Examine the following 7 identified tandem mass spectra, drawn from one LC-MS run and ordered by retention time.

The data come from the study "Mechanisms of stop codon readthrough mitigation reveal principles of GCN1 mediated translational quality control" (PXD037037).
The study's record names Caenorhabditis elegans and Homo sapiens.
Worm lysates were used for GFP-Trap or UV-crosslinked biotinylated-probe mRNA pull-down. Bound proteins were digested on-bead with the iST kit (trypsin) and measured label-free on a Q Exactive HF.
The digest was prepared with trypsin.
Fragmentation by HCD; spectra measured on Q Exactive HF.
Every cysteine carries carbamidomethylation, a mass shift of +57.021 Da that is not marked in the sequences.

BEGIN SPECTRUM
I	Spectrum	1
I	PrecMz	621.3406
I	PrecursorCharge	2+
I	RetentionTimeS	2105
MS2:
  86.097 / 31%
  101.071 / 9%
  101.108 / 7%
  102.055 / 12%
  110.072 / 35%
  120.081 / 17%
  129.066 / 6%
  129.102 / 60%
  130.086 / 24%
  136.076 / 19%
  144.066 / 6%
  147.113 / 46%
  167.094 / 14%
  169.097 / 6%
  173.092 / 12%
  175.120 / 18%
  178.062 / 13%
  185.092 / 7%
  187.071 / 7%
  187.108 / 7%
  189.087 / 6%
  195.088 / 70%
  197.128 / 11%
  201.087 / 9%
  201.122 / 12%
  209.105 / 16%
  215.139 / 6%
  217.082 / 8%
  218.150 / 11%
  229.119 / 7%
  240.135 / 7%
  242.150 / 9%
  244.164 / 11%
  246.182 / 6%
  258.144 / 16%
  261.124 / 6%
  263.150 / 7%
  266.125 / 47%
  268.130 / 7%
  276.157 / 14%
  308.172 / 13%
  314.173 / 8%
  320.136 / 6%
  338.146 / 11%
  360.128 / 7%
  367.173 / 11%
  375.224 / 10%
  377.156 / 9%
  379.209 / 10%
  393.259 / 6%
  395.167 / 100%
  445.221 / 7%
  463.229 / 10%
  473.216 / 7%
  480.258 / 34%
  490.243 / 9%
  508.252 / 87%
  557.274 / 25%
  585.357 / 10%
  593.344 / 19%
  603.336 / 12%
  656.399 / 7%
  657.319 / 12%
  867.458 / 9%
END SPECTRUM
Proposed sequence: KAEDAAAPIVEK
Posterior probability: 90%
Annotation: 147.113 (y1), 276.157 (y2), 375.224 (y3), 585.357 (y5), 656.399 (y6), 657.319 (b7), 867.458 (b9), 129.102 (y1-H2O), 130.086 (y1-NH3), 258.144 (y2-H2O), 101.108 (a1), 86.097 (L/I immonium), 102.055 (E immonium)

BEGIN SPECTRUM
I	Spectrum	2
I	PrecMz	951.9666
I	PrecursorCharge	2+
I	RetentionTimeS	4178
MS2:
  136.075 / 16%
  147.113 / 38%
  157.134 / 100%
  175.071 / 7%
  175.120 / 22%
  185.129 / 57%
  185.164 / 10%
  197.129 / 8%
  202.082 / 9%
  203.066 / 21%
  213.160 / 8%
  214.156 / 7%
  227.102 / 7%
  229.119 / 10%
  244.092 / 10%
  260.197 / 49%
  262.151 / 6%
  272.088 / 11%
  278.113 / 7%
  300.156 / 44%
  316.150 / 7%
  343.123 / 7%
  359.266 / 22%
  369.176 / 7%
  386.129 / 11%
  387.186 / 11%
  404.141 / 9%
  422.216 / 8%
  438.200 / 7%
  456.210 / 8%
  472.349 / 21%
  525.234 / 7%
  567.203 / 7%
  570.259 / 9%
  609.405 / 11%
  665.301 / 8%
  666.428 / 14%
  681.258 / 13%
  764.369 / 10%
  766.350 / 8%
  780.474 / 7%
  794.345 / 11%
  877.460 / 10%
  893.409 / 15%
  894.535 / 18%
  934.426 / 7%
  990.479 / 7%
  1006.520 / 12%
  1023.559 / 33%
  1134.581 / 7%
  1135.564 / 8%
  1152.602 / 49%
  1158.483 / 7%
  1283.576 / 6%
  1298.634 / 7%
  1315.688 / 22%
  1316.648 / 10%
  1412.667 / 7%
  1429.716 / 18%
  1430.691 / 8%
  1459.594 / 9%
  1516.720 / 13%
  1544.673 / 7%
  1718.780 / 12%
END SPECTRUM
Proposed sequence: AIDSSNYEENNGHLVIK
Posterior probability: 99%
Annotation: 147.113 (y1), 260.197 (y2), 359.266 (y3), 472.349 (y4), 609.405 (y5), 666.428 (y6), 780.474 (y7), 1023.559 (y9), 1152.602 (y10), 1429.716 (y12), 185.129 (b2), 300.156 (b3), 387.186 (b4), 1544.673 (b14), 1134.581 (y10-H2O), 1298.634 (y11-NH3), 369.176 (b4-H2O), 456.210 (b5-H2O), 157.134 (a2), 175.071 (int SS), 185.164 (int LV-CO), 202.082 (int SN), 203.066 (int DS), 213.160 (int LV), 229.119 (int ID), 244.092 (int EN), 278.113 (int NY), 316.150 (int IDS), 404.141 (int DSSN), 422.216 (int NGHL), 136.075 (Y immonium)

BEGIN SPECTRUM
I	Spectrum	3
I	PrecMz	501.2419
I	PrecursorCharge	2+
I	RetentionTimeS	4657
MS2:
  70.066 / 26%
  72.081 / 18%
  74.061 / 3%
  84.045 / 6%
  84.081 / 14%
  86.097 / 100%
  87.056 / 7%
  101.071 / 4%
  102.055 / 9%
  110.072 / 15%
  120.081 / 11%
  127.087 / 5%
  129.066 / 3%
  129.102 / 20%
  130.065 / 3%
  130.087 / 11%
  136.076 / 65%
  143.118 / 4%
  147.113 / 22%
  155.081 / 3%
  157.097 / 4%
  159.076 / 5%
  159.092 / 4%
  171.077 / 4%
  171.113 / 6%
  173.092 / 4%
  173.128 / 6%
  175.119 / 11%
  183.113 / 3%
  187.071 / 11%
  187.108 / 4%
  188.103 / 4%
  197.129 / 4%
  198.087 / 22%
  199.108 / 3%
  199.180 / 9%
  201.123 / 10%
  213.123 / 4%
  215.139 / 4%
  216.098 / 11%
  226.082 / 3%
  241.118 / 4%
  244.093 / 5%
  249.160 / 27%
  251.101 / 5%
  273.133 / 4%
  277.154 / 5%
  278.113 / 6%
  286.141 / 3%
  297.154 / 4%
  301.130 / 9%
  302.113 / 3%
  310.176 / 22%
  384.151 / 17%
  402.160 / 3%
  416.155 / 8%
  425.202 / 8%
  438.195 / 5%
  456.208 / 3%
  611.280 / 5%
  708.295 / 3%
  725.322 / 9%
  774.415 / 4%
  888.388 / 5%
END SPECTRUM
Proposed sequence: LYNWDYK
Posterior probability: 99%
Annotation: 147.113 (y1), 310.176 (y2), 425.202 (y3), 611.280 (y4), 725.322 (y5), 888.388 (y6), 277.154 (b2), 129.102 (y1-H2O), 130.087 (y1-NH3), 708.295 (y5-NH3), 249.160 (a2), 273.133 (int NW-CO), 278.113 (int YN), 301.130 (int NW), 302.113 (int WD), 416.155 (int NWD), 84.081 (K-NH3 immonium), 86.097 (L/I immonium), 87.056 (N immonium), 136.076 (Y immonium), 159.092 (W immonium)

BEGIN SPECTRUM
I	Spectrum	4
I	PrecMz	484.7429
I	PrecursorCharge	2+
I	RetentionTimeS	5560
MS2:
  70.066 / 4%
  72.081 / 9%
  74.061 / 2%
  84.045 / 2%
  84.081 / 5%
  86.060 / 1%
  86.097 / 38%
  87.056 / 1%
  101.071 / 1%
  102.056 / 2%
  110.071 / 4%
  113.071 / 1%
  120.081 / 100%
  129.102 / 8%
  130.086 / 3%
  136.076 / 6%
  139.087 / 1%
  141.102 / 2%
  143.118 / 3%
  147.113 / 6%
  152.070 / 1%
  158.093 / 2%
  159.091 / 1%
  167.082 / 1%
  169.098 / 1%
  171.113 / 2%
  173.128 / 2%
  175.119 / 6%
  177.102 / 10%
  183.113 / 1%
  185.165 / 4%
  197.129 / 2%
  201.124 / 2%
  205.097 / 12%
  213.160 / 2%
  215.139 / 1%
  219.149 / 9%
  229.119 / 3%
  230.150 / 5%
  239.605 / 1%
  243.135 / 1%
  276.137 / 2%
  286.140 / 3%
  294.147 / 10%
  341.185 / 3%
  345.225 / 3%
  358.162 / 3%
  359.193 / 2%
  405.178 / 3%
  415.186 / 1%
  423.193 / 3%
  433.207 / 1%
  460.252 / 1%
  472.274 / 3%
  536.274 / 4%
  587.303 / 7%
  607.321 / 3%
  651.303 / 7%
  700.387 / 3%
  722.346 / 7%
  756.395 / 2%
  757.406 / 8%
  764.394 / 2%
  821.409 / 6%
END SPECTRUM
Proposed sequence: FGLDLEM(ox)K
Posterior probability: 99%
Annotation: 147.113 (y1), 294.147 (y2), 423.193 (y3), 536.274 (y4), 651.303 (y5), 764.394 (y6), 821.409 (y7), 205.097 (b2), 433.207 (b4), 129.102 (y1-H2O), 130.086 (y1-NH3), 230.150 (y2-CH4SO), 276.137 (y2-H2O), 359.193 (y3-CH4SO), 405.178 (y3-H2O), 472.274 (y4-CH4SO), 587.303 (y5-CH4SO), 700.387 (y6-CH4SO), 757.406 (y7-CH4SO), 177.102 (a2), 143.118 (int GL-CO), 171.113 (int GL), 201.124 (int LD-CO), 215.139 (int LE-CO), 229.119 (int LD), 243.135 (int LE), 286.140 (int GLD), 358.162 (int DLE), 84.045 (E-H2O immonium), 84.081 (K-NH3 immonium), 86.097 (L/I immonium), 102.056 (E immonium), 120.081 (F immonium)

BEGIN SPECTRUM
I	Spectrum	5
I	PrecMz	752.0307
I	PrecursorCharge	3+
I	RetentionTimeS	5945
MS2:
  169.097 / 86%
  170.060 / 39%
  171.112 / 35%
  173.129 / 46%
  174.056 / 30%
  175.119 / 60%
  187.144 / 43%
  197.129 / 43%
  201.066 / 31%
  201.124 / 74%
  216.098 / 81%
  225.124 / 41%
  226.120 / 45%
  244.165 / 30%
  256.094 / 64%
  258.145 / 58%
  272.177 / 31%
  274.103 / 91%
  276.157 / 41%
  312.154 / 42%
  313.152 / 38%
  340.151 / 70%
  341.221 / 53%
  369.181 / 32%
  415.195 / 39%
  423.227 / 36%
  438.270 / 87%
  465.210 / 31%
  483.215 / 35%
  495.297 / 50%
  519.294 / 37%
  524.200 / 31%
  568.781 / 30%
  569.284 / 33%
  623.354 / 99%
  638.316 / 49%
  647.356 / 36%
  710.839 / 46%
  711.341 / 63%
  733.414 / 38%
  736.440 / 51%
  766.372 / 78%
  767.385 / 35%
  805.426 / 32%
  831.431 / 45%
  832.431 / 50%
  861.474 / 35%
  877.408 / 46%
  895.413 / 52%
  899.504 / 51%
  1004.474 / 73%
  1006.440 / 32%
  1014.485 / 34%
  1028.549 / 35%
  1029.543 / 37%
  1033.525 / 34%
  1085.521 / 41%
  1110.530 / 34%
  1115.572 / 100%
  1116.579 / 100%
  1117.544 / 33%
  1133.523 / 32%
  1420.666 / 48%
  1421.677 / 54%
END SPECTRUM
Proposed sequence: TNQAIVIAM(ox)YEGDNAQSASVR
Posterior probability: 90%
Annotation: 175.119 (y1), 519.294 (y5), 647.356 (y6), 832.431 (y8), 1004.474 (y10), 1133.523 (y11), 216.098 (b2), 415.195 (b4)

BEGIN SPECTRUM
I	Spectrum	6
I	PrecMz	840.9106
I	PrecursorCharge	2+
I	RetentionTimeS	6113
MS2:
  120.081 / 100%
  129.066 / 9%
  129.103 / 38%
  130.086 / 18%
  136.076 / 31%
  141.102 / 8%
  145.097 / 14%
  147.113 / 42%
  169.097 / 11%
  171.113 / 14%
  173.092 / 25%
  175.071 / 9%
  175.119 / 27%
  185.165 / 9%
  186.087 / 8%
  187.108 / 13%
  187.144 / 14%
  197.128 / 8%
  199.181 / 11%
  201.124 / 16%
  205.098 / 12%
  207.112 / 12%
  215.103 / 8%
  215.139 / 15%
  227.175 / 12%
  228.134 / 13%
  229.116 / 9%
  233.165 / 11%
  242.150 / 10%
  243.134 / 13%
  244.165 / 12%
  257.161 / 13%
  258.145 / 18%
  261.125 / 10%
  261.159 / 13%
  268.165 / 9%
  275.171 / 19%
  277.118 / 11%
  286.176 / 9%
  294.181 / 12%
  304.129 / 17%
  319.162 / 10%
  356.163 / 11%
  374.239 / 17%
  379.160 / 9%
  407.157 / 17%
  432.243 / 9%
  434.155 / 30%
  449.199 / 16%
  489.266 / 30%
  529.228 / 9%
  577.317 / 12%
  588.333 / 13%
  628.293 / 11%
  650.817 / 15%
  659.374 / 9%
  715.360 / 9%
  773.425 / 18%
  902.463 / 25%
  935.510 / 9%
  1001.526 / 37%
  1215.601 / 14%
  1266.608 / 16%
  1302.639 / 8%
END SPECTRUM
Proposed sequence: SSFGSDVVENAVDVQK
Posterior probability: 99%
Annotation: 147.113 (y1), 275.171 (y2), 374.239 (y3), 489.266 (y4), 588.333 (y5), 659.374 (y6), 773.425 (y7), 902.463 (y8), 1001.526 (y9), 1302.639 (y12), 175.071 (b2), 379.160 (b4), 129.103 (y1-H2O), 130.086 (y1-NH3), 257.161 (y2-H2O), 258.145 (y2-NH3), 304.129 (b3-H2O), 407.157 (int FGSD), 120.081 (F immonium)

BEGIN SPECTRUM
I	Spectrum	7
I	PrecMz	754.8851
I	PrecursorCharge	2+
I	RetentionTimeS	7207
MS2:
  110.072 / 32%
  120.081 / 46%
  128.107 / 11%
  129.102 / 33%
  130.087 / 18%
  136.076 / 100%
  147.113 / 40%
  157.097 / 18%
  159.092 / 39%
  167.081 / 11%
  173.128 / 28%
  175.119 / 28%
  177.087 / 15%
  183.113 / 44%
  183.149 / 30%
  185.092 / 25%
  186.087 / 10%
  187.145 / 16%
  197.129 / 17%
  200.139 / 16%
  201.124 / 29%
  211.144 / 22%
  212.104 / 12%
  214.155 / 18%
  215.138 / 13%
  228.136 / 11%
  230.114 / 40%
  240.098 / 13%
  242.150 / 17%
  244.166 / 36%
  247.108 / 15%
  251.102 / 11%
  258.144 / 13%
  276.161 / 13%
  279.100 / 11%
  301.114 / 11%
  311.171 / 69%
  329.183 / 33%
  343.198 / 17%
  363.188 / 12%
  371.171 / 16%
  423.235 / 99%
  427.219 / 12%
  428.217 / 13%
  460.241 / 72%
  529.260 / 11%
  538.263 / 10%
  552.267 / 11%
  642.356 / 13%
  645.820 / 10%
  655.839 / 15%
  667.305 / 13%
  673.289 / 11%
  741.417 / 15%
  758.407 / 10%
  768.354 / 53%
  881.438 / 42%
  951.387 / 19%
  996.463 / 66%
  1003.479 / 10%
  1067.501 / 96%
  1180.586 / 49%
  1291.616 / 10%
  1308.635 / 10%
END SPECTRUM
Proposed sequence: VTQLADITEDTRF
Posterior probability: 99%
Annotation: 423.235 (y3), 538.263 (y4), 667.305 (y5), 768.354 (y6), 881.438 (y7), 996.463 (y8), 1067.501 (y9), 1180.586 (y10), 1308.635 (y11), 201.124 (b2), 329.183 (b3), 741.417 (b7), 1291.616 (y11-NH3), 645.820 (y11-H2O 2+), 183.113 (b2-H2O), 311.171 (b3-H2O), 173.128 (a2), 187.145 (int IT-CO), 197.129 (int IT-H2O), 212.104 (int TQ-H2O), 214.155 (int QL-CO), 215.138 (int IT), 230.114 (int TQ), 242.150 (int QL), 343.198 (int TQL), 428.217 (int QLAD), 120.081 (F immonium)